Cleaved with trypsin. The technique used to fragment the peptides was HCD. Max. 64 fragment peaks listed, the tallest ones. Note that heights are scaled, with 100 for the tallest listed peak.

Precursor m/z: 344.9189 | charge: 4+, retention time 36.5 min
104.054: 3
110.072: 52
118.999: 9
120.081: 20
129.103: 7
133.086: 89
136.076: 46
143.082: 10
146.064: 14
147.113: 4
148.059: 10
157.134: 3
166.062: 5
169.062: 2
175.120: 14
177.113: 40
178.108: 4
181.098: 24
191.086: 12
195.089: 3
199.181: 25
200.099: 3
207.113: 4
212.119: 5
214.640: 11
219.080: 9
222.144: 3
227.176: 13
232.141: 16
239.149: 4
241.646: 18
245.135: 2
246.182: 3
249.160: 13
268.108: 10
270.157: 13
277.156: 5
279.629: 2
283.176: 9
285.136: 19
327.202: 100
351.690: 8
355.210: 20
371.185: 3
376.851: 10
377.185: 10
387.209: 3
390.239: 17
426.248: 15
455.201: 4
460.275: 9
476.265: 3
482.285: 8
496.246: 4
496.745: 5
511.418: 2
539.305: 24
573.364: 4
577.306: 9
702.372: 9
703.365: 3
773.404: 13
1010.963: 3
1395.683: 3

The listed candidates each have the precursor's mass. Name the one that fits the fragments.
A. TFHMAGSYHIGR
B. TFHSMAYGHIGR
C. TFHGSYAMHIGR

Answer: B

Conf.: 99%
Peak annotations: 175.120 -> y1 +R, 232.141 -> y2 +G, 482.285 -> y4 +HI, 241.646 -> y4++, 539.305 -> y5 +G, 270.157 -> y5++, 702.372 -> y6 +Y, 351.690 -> y6++, 773.404 -> y7 +A, 387.209 -> y7++, 496.246 -> y9++ +SM, 376.851 -> y10+++ +H, 455.201 -> b4-H2O, 104.054 -> imm M, 110.072 -> imm H, 120.081 -> imm F, 136.076 -> imm Y, 377.185 -> y10+++ M+1